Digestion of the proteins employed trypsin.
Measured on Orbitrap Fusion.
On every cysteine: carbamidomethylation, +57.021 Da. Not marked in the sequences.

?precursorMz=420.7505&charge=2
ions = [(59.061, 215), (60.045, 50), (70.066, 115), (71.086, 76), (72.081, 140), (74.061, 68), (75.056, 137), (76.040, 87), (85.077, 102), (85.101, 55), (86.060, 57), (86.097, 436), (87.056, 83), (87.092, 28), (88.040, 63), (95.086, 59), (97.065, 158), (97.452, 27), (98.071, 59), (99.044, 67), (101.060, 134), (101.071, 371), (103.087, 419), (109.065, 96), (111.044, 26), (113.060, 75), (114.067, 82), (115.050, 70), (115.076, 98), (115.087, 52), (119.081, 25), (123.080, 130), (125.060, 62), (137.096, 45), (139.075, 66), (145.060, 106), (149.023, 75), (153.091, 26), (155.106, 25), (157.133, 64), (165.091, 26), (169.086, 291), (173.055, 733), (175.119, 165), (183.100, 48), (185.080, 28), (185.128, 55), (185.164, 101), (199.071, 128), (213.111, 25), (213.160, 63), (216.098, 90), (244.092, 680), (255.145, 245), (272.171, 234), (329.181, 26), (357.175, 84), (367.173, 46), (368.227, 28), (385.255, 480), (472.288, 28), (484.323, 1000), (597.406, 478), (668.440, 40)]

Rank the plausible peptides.
DGALVLPR (99%)

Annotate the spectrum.
70.066	Imm-P
72.081	Imm-V
86.097	Imm-L/I
88.040	a1
145.060	a2
157.133	int(AL-CO)
173.055	b2
175.119	y1
185.128	int(AL)
185.164	int(LV-CO)
213.160	int(LV)
216.098	a3
244.092	b3
255.145	y2-NH3
272.171	y2
329.181	a4
357.175	b4
368.227	y3-NH3
385.255	y3
484.323	y4
597.406	y5
668.440	y6

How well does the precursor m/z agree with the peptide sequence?
Since the calculated m/z is 420.7505, the error works out to -0.1 ppm.

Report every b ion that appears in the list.
b2, b3 and b4.

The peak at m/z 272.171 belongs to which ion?
The identity of the m/z 272.171 peak is y2: the last 2 residues (PR), charge 1+.